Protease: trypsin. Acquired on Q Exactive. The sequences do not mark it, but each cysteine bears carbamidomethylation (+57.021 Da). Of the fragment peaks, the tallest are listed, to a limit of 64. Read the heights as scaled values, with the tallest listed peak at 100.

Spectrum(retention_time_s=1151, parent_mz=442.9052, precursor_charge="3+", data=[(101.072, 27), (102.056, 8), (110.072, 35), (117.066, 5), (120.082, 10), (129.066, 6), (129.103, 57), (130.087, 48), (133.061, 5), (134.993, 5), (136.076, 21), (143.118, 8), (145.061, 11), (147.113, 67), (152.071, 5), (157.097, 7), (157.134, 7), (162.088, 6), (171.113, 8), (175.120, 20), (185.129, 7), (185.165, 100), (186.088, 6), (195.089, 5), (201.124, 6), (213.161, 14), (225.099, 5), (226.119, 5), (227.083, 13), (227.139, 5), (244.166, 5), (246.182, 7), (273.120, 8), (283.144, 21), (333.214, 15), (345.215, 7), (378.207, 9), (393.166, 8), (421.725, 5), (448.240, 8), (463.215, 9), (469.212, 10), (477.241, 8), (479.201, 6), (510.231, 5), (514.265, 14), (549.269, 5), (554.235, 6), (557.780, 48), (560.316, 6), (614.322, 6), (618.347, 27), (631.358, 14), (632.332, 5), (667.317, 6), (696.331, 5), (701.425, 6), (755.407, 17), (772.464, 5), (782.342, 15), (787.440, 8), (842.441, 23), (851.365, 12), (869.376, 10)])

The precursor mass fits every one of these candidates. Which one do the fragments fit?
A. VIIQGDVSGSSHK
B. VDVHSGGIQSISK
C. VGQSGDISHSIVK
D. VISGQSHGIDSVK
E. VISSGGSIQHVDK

Pick D, VISGQSHGIDSVK. Per candidate, the matched b and y ions number 4 for A, 3 for B, 4 for C, 13 for D and 5 for E.

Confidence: 99%
Explained peaks:
Q immonium	101.072
H immonium	110.072
int(SG-CO)	117.066
y1-H2O	129.103
y1-NH3	130.087
int(GI-CO)	143.118
int(SG)	145.061
y1	147.113
int(GI)	171.113
a2	185.165
int(GQ)	186.088
int(HG)	195.089
int(IS)	201.124
b2	213.161
int(SH)	225.099
y2	246.182
int(SGQ)	273.120
y3	333.214
y7++	378.207
y8++	421.725
y4	448.240
y9-NH3++	477.241
y10++	514.265
y11-NH3++	549.269
y11++	557.780
y12++	614.322
y6	618.347
y7	755.407
y8	842.441